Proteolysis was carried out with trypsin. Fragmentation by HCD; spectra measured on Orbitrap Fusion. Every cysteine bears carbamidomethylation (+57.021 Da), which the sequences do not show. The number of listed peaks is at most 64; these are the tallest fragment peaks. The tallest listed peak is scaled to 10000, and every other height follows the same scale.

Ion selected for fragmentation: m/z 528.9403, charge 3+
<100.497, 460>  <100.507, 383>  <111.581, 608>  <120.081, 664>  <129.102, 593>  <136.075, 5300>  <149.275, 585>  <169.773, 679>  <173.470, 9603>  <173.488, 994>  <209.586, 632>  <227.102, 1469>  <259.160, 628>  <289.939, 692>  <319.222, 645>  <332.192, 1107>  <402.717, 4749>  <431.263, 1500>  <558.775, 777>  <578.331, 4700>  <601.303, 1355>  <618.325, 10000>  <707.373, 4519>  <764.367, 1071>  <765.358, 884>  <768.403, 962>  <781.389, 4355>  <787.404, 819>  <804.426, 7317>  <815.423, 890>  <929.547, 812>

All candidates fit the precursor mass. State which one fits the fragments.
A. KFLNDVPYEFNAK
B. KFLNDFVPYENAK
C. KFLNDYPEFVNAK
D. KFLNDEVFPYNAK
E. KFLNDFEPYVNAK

C, which is KFLNDYPEFVNAK. Matched b and y ions: 2 for A, 2 for B, 8 for C, 2 for D and 3 for E.

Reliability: high, 99%
Assigned peaks: 120.08 [imm. F], 129.10 [y1-H2O], 136.08 [imm. Y], 227.10 [internal-PE], 332.19 [y3], 402.72 [y7++], 431.26 [y4], 578.33 [y5], 601.30 [b5-NH3], 618.33 [b5], 707.37 [y6], 764.37 [b6-NH3], 781.39 [b6], 787.40 [y7-NH3], 804.43 [y7]